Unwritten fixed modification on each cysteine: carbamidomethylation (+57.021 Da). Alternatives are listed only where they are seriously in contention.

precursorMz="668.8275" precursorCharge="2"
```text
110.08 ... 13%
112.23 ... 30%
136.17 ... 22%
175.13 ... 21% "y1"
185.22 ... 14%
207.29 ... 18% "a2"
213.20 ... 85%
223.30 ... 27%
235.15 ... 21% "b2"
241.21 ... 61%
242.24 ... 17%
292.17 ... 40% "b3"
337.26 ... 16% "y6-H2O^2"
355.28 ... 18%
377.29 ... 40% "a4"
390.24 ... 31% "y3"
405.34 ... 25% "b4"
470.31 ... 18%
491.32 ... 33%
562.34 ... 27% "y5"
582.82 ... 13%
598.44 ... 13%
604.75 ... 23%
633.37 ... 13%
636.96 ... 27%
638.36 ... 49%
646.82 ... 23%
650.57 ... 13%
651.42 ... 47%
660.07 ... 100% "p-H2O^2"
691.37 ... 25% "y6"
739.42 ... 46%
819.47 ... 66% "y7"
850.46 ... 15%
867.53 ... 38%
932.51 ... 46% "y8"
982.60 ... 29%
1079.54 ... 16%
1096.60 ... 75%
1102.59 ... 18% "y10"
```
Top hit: YAGLIQEGDSQR (confidence 99%)
Chemical formula: C56H89N17O21 | Bond coverage: 8 of 11 | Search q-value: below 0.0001

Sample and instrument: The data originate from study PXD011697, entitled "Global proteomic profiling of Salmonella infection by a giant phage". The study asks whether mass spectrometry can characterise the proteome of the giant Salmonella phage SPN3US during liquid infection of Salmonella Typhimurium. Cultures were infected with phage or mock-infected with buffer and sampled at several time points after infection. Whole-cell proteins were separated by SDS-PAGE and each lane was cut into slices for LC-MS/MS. Sample details: organism: Salmonella enterica serovar Typhimurium; material: cells; medium: M9CA medium with glucose. The proteins underwent trypsin digestion. Spectrometer: Orbitrap Fusion Lumos. MS2 resolution: low (0.5 m/z tolerance).